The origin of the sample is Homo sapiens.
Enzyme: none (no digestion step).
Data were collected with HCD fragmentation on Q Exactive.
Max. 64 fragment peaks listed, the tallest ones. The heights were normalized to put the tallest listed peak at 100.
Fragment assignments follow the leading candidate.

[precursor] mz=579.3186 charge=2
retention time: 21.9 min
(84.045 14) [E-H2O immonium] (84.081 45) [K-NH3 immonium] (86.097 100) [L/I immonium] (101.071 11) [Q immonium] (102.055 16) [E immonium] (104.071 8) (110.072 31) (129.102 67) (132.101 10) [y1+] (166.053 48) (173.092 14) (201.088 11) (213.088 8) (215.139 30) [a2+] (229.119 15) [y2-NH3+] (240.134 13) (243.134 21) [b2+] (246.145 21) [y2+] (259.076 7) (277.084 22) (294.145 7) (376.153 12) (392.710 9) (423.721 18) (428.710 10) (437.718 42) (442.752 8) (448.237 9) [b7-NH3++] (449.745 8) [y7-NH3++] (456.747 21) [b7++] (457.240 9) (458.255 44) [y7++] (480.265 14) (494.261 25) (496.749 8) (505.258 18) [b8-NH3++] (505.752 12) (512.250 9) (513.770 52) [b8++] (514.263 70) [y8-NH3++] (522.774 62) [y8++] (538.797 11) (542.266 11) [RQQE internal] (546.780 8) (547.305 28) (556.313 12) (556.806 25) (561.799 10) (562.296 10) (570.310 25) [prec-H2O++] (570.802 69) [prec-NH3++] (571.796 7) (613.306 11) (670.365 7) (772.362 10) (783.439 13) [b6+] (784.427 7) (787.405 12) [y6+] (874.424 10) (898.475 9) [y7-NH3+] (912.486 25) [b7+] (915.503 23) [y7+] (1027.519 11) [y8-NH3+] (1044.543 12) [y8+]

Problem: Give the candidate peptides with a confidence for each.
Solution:
1. IEKRQQENL, probability 99%

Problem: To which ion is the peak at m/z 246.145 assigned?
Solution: m/z 246.145 corresponds to y2+, i.e. the last 2 residues (NL), charge 1+.